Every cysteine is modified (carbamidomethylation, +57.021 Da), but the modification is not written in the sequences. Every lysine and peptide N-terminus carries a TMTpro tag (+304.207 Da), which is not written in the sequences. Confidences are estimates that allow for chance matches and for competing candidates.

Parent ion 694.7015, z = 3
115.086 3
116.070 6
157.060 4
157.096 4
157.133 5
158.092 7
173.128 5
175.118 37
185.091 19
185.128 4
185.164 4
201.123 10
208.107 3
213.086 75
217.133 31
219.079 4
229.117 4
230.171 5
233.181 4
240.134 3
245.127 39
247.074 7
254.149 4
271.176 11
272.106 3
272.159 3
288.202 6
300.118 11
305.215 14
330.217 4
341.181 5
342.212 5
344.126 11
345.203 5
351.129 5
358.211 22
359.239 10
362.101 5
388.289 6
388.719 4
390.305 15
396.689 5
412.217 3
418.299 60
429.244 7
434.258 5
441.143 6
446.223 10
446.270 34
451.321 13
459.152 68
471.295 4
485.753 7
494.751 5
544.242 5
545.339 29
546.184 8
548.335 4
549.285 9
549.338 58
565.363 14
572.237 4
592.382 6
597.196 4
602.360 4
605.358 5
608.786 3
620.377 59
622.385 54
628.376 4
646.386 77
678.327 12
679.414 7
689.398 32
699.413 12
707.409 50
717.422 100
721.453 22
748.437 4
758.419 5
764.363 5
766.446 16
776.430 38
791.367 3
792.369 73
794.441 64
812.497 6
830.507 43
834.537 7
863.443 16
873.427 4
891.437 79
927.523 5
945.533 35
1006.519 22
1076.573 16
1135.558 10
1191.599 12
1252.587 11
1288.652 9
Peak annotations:
175.118,y1
288.202,y2
359.239,y3
446.270,y4
545.339,y5
646.386,y6
717.422,y7
830.507,y8
945.533,y9
1076.573,y10
1191.599,y11
1288.652,y12
418.299,b1
549.338,b2
620.377,b3
707.409,b4
794.441,b5
1006.519,b7
1252.587,b9
158.092,y1-NH3
271.176,y2-NH3
342.212,y3-NH3
429.244,y4-NH3
628.376,y6-H2O
699.413,y7-H2O
812.497,y8-H2O
927.523,y9-H2O
602.360,b3-H2O
689.398,b4-H2O
776.430,b5-H2O
390.305,a1
592.382,a3
679.414,a4
766.446,a5
157.096,int. SP-CO
157.133,int. LA-CO
173.128,int. TV-CO
185.091,int. SP
185.128,int. LA
201.123,int. TV
213.086,int. PD
219.079,int. DM-CO
229.117,int. DL
247.074,int. DM
254.149,int. ATV-H2O
272.159,int. ATV
300.118,int. SPD
344.126,int. PDM
362.101,int. DMD
459.152,int. PDMD
572.237,int. PDMDL
305.215,intact tag
Ranked matches:
#1 IMASSPDMDLATVSALR - 99%
Modifications: only the fixed ones; Chemical formula: C82[13C]7H153N21[15N]2O29S2; Error: +0.2 ppm; Share of listed intensity explained: 68%

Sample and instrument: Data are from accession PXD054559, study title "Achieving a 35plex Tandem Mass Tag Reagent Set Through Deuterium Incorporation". Derived from Homo sapiens. Sample details: material: cells. Peptides were produced with trypsin as the protease. Ion dissociation was performed by HCD.